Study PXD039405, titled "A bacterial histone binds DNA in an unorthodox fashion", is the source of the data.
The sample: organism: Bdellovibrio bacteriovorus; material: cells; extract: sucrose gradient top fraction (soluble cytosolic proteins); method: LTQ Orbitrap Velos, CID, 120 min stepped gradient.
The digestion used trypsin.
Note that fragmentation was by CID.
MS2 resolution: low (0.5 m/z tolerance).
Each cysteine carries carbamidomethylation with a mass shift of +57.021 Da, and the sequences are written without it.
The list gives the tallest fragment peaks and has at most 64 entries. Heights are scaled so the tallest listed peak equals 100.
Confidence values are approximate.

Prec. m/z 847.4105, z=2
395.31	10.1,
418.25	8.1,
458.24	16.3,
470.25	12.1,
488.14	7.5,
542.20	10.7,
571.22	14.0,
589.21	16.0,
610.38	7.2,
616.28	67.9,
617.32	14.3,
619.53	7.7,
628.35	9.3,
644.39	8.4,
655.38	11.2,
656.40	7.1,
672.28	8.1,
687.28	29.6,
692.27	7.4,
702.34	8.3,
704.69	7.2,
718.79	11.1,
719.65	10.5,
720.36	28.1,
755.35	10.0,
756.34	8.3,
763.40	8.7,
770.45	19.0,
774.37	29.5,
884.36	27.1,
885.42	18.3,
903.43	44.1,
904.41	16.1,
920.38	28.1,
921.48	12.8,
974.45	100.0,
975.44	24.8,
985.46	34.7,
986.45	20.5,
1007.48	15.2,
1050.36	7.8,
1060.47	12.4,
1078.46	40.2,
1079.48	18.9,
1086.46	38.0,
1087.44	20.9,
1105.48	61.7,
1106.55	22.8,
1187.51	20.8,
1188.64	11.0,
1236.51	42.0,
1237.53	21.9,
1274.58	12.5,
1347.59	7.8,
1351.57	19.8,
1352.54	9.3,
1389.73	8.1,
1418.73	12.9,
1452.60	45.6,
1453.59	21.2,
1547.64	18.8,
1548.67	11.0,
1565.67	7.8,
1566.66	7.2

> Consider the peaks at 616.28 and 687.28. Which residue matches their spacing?
Between the peaks lies a gap of 71.00, matching alanine (A), for which the residue mass is 71.04.

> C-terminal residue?
It is lysine (K).

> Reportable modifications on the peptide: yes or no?
None.

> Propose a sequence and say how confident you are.
1. KITDMMAESAPTAAEK	secure

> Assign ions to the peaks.
- y4, 418.25
- b4, 458.24
- y10++, 488.14
- b5-H2O, 571.22
- b5, 589.21
- y6, 616.28
- y6 13C, 617.32
- y7, 687.28
- a6, 692.27
- b6-H2O, 702.34
- b6, 720.36
- a7, 763.40
- y8, 774.37
- y9, 903.43
- y9 13C, 904.41
- b8, 920.38
- b8 13C, 921.48
- y10, 974.45
- y10 13C, 975.44
- b9, 1007.48
- a10, 1050.36
- b10-H2O, 1060.47
- b10, 1078.46
- b10 13C, 1079.48
- y11, 1105.48
- y11 13C, 1106.55
- y12, 1236.51
- y12 13C, 1237.53
- b13, 1347.59
- y13, 1351.57
- y13 13C, 1352.54
- b14, 1418.73
- y14, 1452.60
- y14 13C, 1453.59
- b15, 1547.64
- y15, 1565.67
- y15 13C, 1566.66

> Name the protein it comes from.
Flagellar motor switch protein FliG C-terminal domain-containing protein (B9G79_14110, A0A1Z3NB04, Bdellovibrio bacteriovorus), residues 102 to 117.

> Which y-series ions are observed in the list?
y4, y6, y7, y8, y9, y10, y11, y12, y13, y14 and y15.

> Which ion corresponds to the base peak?
m/z 974.45 = y10; the last 10 residues (AESAPTAAEK), charge 1+.

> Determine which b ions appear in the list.
b4, b5, b6, b8, b9, b10, b13, b14 and b15.